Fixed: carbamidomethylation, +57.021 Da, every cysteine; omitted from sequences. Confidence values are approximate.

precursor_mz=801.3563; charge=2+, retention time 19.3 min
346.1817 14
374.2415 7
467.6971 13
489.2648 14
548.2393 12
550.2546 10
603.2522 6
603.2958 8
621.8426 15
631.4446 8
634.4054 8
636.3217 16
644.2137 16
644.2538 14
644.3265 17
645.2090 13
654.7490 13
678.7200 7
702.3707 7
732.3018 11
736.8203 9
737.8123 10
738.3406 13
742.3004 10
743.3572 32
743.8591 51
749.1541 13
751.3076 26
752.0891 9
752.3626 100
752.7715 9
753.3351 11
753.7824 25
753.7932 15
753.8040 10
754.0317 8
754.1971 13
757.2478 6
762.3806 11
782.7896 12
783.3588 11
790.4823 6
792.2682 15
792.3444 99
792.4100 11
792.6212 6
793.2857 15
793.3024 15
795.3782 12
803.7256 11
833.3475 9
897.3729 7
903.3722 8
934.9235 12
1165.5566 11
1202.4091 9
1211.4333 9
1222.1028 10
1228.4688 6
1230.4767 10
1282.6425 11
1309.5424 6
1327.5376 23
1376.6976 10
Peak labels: y4 374.2415 | y5 489.2648 | y13++ 736.8203 | b5 603.2522 | b6 732.3018 | b7 833.3475 | b10 1228.4688 | b11 1327.5376 | y12-H3PO4++ 644.3265 | b10-NH3 1211.4333 | b11-H2O 1309.5424 | precursor-H3PO4++ 752.3626 | precursor-H2O++ 792.3444
Candidates, best first:
  ESKEEETS(ph)IDVAGK 90%
  ESKEEET(ph)SIDVAGK 5%
Elemental formula: C62H105N16O31P
Theoretical neutral mass: 1600.6869 Da
Intensity explained: 33%
Cleavages seen: 7 of 13
Protein match: Monocarboxylate transporter 1 (SLC16A1, P53985)
Residues: 460-473
Measured neutral mass: 1600.698 Da
Residues whose order the peaks leave open: S2-E5, S8-I9, A12-K14

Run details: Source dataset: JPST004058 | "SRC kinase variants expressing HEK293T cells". organism=Homo sapiens. Experimental condition: strain: HEK293T; material: cell lysate; extract: TiO2 phosphopeptide enrichment. Protease: trypsin.